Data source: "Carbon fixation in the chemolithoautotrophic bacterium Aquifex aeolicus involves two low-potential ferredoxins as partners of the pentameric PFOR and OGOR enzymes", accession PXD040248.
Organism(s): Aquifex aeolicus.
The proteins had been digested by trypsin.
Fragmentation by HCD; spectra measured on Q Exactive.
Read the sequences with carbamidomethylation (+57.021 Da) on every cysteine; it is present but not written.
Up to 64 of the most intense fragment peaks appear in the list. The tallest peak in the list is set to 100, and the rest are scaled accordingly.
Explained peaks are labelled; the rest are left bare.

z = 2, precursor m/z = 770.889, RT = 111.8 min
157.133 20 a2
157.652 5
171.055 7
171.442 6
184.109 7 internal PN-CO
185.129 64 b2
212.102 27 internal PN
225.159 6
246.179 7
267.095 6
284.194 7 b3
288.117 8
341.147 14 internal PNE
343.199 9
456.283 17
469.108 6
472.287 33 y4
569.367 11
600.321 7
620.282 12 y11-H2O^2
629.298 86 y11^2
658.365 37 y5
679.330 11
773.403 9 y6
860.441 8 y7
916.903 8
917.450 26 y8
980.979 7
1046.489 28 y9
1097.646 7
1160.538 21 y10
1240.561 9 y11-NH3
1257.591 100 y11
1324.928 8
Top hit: IAVPNEGSDWPLSR (very strong, 99%)
Modifications: none
Molecular formula: C68H105N19O22
Calculated mass: 1539.7682 Da
Explained intensity: 79%
Bonds covered: 9 of 13
Protein: ornithine decarboxylase (speC, O66940)
Protein positions: 156-169
Taxon: Aquifex aeolicus
Measured neutral mass: 1539.763 Da